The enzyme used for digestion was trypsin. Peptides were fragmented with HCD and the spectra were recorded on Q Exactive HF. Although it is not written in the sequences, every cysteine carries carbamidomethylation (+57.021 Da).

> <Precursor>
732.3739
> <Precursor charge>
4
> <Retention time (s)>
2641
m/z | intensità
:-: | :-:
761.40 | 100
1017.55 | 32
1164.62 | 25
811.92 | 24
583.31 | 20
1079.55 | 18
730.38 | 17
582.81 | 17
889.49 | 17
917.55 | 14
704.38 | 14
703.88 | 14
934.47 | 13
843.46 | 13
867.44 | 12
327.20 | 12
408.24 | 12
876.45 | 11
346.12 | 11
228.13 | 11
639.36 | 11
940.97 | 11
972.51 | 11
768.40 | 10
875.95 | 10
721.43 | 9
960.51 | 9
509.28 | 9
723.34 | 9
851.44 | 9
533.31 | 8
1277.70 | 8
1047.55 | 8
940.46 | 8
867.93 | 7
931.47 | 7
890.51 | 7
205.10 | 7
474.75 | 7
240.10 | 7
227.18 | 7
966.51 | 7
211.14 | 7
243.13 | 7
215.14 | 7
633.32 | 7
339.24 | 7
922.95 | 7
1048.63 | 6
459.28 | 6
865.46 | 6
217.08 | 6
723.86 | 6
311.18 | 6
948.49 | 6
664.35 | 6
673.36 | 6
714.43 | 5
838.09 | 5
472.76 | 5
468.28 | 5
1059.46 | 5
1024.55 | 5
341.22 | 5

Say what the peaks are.
533.31 is y5, 664.35 is y6 +M, 761.40 is y7 +P, 889.49 is y8 +K, 960.51 is y9 +A, 1017.55 is y10 +G, 509.28 is y10++, 1164.62 is y11 +F, 582.81 is y11++, 1277.70 is y12 +L, 639.36 is y12++, 703.88 is y13++ +E, 768.40 is y14++ +E, 811.92 is y15++ +S, 875.95 is y16++ +Q, 940.46 is y17++ +E, 838.09 is y22+++, 205.10 is b2 +GF, 934.47 is b8, 1047.55 is b9 +L, 867.44 is y16-NH3++, 931.47 is y17-H2O++, 211.14 is int(PI), 215.14 is int(LT), 217.08 is int(SE), 243.13 is int(LE), 339.24 is int(PIK), 346.12 is int(SEE), 468.28 is int(PIKE), 583.31 is int(PIKED), 730.38 is int(PIKEDF), 704.38 is y13++ iso1, 876.45 is y16++ iso1, 940.97 is y17++ iso1

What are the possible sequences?
GFPIKEDFLEQSEELFGAKPMSLTGR
Certainty: 0.99